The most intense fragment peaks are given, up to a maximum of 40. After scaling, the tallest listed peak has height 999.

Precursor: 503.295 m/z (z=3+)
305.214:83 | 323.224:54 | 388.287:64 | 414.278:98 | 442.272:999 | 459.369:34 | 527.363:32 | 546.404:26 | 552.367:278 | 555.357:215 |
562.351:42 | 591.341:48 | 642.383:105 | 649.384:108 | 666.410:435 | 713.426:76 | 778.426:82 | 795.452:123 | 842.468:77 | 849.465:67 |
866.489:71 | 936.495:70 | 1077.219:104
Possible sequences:
1. (tmtpro)-HISAENTK(tmtpro) 99%
PTMs: a TMTpro tag on the N-terminus and a TMTpro tag on K8 | Bonds covered: 6 of 7 | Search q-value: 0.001 | Species: Homo sapiens | Stretches of unproven order: T7-K8
Fragment matches:
305.214:83 "intact tag" | 323.224:54 "n/a" | 388.287:64 "n/a" | 414.278:98 "a1" | 442.272:999 "b1" | 459.369:34 "n/a" | 527.363:32 "a2" | 546.404:26 "n/a" | 552.367:278 "y2" | 555.357:215 "b2" |
562.351:42 "n/a" | 591.341:48 "n/a" | 642.383:105 "b3" | 649.384:108 "y3-NH3" | 666.410:435 "y3" | 713.426:76 "b4" | 778.426:82 "y4-NH3" | 795.452:123 "y4" | 842.468:77 "b5" | 849.465:67 "y5-NH3" |
866.489:71 "y5" | 936.495:70 "y6-NH3" | 1077.219:104 "n/a"

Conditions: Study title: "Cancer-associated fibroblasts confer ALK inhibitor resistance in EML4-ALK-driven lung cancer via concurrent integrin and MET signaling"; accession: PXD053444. The sample analysed here came from Homo sapiens. Conditions of this sample: run type: fraction series; extract: whole proteome (no phospho-enrichment); tmt channels: vehicle (DMSO) or ALK inhibitor (AL1), monoculture or coculture with fibroblasts, 4 replicates each; fraction: 14. Cleaved with trypsin. Measurements were performed with Q Exactive as the instrument.